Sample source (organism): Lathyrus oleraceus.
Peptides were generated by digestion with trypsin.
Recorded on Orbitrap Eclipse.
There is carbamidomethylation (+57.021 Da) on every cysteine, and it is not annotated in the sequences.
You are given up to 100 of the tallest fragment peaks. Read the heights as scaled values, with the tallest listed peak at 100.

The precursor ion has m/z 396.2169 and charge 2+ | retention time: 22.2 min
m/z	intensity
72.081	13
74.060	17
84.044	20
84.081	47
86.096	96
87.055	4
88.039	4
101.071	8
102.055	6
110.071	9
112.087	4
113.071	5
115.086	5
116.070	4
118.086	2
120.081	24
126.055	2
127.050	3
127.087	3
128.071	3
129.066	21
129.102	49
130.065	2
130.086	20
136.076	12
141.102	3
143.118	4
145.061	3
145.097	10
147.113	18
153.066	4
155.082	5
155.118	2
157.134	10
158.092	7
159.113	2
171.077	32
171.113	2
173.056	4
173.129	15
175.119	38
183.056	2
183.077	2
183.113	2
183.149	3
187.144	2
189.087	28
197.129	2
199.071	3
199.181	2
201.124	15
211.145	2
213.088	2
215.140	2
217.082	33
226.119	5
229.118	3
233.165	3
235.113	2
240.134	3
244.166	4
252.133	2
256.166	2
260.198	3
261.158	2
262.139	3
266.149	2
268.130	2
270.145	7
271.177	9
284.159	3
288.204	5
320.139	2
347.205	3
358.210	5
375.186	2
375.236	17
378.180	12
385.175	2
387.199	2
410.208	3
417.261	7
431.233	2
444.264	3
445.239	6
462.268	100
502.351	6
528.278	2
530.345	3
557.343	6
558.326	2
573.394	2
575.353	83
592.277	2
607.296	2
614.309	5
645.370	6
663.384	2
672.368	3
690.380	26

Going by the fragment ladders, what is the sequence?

Precursor m/z 396.2169, charge 2+, neutral mass 790.419 Da.

Here is the y series, read from the C-terminus and starting from water plus a proton (19.018):
y1 175.119: +156.101 = R
y2 288.204: +113.085 = L/I
y3 375.236: +87.032 = S
y4 462.268: +87.032 = S
y5 575.353: +113.085 = L/I
y6 690.380: +115.027 = D
Step from the last y ion to MH+: 101.05 = T

The matched peptide is TDISSIR, calculated mass 790.418 Da. Telling L from I takes more than these masses.

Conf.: 0.99
Ions assigned: 74.06: a1; 86.10: imm L/I; 88.04: imm D; 112.09: imm R-NH3; 158.09: y1-NH3; 173.13: IS-CO internal; 175.12: y1; 183.11: IS-H2O internal; 189.09: a2; 199.07: b2-H2O; 201.12: IS internal; 217.08: b2; 229.12: DI internal; 271.18: y2-NH3; 288.20: y2; 358.21: y3-NH3; 375.24: y3; 445.24: y4-NH3; 462.27: y4; 557.34: y5-H2O; 558.33: y5-NH3; 575.35: y5; 672.37: y6-H2O; 690.38: y6